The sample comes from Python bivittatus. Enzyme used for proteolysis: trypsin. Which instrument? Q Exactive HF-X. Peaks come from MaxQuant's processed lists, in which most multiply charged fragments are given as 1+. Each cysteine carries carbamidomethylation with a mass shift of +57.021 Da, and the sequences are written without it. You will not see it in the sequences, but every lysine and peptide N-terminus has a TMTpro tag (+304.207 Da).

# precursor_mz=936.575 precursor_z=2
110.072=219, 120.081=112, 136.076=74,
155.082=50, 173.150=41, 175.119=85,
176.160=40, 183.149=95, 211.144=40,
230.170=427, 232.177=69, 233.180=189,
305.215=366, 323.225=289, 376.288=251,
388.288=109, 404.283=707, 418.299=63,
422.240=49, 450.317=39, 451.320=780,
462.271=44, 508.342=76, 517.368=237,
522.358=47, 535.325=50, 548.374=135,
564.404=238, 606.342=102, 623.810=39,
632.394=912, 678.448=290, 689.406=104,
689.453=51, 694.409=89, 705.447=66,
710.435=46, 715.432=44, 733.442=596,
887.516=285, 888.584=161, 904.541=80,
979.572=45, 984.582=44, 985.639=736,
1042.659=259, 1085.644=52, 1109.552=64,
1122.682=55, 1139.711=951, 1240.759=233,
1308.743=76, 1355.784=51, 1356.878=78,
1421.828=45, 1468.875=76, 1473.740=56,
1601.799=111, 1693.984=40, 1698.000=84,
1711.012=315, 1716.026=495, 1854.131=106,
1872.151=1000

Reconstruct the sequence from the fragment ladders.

From precursor m/z 936.575 and charge 2+, the neutral mass comes to 1871.135 Da.

y-ion ladder, read starting at the C-terminus, from H2O plus a proton (19.018):
y1 451.320: +432.302 = K(+304.21)
y2 564.404: +113.084 = L/I
y3 678.448: +114.044 = N
y5 888.584: +210.136 = possibly L/I + P (order not shown)
y6 985.639: +97.055 = P
y7 1042.659: +57.020 = G
y8 1139.711: +97.052 = P
y9 1240.759: +101.048 = T
y10 1355.784: +115.025 = D
y11 1468.875: +113.091 = L/I
From the last y ion up to MH+: 403.27 = V with the terminal +304.21

b ladder (N-terminus first), start = proton (1.007):
b1 404.283: +403.276 = V with the terminal +304.21
b2 517.368: +113.085 = L/I
b3 632.394: +115.026 = D
b4 733.442: +101.048 = T
b6 887.516: +154.074 = possibly G + P (order not shown)
b? 1308.743: +421.227 = a stretch that the mass alone does not identify
b? 1421.828: +113.085 = L/I
Subtracting water and the last b ion from MH+: 432.30 = K(+304.21)

Combined: VLDTPGP[210.136 Da]NLK. These steps give only the mass of each gap. Read L as L or I.

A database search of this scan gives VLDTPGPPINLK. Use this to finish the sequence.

210.136 = PI (calculated 210.137)
Whole peptide: calculated 1871.138 Da, measured 1871.135.

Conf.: 99%
Assigned peaks:
mz,ion
1872.15,parent
1139.71,y(8)
632.39,b(3)
451.32,y(1)
985.64,y(6)
404.28,b(1)
733.44,b(4)
305.22,whole tag
678.45,y(3)
887.52,b(6)
1042.66,y(7)
376.29,a(1)
564.40,y(2)
517.37,b(2)
1240.76,y(9)
888.58,y(5)
183.15,internal PI-CO
1308.74,b(10)
1468.88,y(11)
705.45,a(4)
1122.68,y(8)-NH3
1355.78,y(10)
155.08,internal PG
535.33,internal PPINL
422.24,internal PPIN
1421.83,b(11)
462.27,internal PGPPI
715.43,b(4)-H2O
211.14,internal PI